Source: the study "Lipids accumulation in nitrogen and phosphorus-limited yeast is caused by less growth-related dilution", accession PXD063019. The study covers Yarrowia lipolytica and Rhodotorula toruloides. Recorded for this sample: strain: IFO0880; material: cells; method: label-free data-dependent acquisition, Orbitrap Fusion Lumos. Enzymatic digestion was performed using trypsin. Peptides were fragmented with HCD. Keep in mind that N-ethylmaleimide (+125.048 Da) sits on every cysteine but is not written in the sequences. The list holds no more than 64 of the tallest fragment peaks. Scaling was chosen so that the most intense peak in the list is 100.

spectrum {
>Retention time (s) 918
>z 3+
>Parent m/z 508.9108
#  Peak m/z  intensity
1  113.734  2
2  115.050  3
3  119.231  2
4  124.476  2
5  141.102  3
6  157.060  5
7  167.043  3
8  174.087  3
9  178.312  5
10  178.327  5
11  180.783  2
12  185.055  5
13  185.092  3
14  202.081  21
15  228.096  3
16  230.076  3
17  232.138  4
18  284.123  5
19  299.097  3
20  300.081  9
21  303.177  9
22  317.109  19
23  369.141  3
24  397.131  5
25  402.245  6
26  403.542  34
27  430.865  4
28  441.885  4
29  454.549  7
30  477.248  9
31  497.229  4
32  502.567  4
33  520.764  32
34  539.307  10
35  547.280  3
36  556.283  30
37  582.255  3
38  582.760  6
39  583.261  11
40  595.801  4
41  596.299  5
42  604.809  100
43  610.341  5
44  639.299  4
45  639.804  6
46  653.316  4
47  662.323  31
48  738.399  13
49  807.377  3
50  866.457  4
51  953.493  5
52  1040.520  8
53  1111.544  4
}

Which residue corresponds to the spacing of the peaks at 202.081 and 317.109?
The two peaks differ by 115.028; this matches aspartate (D), residue mass 115.027.

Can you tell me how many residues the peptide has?
Peptide length = 15 residues.

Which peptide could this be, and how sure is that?
#1 SNDPASSQQAHVAGR: 98%

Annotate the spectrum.
174.087,a2+
185.055,b2-NH3+
202.081,b2+
230.076,int(ND)
232.138,y2+
284.123,int(DPA)
299.097,b3-H2O+
300.081,b3-NH3+
303.177,y3+
317.109,b3+
397.131,b4-NH3+
402.245,y4+
403.542,y12+++
441.885,y13+++
477.248,y9++
520.764,y10++
539.307,y5+
547.280,y11-H2O++
556.283,y11++
595.801,y12-H2O++
596.299,y12-NH3++
604.809,y12++
610.341,y6+
653.316,y13-H2O++
662.323,y13++
738.399,y7+
866.457,y8+
953.493,y9+
1040.520,y10+